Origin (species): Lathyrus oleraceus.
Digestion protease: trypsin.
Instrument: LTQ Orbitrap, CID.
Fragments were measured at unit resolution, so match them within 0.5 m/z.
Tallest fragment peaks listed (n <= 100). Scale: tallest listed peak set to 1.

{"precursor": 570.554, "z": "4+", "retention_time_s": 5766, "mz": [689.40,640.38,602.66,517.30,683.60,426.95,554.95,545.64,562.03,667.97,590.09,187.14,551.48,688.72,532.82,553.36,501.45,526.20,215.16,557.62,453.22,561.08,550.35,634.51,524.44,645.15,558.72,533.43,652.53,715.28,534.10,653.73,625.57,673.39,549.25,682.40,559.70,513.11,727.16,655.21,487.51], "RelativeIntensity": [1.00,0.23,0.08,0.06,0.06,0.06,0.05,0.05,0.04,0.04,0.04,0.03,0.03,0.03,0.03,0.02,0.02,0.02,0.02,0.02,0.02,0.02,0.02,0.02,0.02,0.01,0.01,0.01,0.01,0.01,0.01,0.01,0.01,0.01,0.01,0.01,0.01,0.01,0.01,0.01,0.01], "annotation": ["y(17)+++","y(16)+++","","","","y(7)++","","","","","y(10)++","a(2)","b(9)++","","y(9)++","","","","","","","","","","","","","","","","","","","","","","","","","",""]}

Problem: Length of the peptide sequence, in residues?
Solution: It contains 19 residues.

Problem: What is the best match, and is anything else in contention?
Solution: TLM(ox)LNDRIQNPDSLQHVLR (0.99)

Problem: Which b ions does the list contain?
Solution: b9.

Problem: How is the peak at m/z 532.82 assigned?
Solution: The signal at m/z 532.82 corresponds to y(9)++, namely the last 9 residues (PDSLQHVLR), charge 2+.

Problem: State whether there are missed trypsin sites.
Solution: Missed cleavages: 1; C-terminal to R7.